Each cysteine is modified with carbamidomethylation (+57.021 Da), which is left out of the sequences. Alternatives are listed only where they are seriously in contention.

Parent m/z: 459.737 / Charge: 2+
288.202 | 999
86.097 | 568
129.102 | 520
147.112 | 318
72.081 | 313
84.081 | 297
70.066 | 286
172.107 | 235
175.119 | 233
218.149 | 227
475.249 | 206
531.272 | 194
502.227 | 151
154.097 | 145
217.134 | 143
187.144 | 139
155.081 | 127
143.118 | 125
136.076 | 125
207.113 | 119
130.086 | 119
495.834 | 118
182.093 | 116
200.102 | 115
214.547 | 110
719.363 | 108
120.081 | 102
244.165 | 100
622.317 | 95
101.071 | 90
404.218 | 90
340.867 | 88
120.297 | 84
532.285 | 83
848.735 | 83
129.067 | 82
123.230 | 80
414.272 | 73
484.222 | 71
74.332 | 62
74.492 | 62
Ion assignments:
mz,ion
147.11,y1 +K
218.15,y2 +A
475.25,y5 +AAD
622.32,y6 +F
719.36,y7 +P
200.10,b2 +QA
129.10,y1-H2O
130.09,y1-NH3
182.09,b2-H2O
101.07,a1
172.11,a2
502.23,internal PFAAD
70.07,imm. P
84.08,imm. K-NH3
120.08,imm. F
Match: QAPFAADAK (0.99)
Modifications: none
Bonds covered: 5 of 8
From protein: Probable endonuclease LCL3 (ASPBRDRAFT_124683, A0A1L9ULF2)
Residues the ladder does not order: Q1-A2, A5-D7

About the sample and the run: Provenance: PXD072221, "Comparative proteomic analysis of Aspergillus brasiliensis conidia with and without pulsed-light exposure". The sample is from Aspergillus brasiliensis CBS 101740. Experimental condition: strain: CBS 101740; material: conidia; treatment: pulsed light; dose: 1.24 J/cm2. Digested with trypsin. Data were collected on Q Exactive HF.